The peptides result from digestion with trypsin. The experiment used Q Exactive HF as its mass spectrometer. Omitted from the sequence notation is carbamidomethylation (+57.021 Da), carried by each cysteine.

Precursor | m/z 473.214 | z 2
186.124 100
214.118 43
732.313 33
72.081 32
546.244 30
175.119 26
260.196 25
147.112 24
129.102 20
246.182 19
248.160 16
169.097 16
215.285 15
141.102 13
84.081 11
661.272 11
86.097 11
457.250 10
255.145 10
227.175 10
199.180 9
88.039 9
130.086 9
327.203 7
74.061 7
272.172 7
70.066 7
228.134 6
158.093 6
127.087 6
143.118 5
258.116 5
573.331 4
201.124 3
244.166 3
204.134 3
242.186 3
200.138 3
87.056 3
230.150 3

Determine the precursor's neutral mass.
Mass (neutral) 944.413 Da, computed as (m/z − 1.00728) × 2.

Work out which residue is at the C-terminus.
R = arginine.

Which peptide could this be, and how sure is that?
1. NVADNCPR, secure, 98%

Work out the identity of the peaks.
| m/z | ion |
|---|---|
| 70.07 | immonium P |
| 72.08 | immonium V |
| 87.06 | a1 |
| 88.04 | immonium D |
| 158.09 | y1-NH3 |
| 175.12 | y1 |
| 186.12 | a2 |
| 214.12 | b2 |
| 255.15 | y2-NH3 |
| 272.17 | y2 |
| 546.24 | y4 |
| 661.27 | y5 |
| 732.31 | y6 |

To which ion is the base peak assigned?
The annotation at m/z 186.124 is a2, which stands for the first 2 residues (NV), charge 1+, minus CO.

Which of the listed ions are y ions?
y1, y2, y4, y5 and y6.

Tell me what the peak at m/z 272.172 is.
You are looking at y2 at m/z 272.172, which corresponds to the last 2 residues (PR), charge 1+.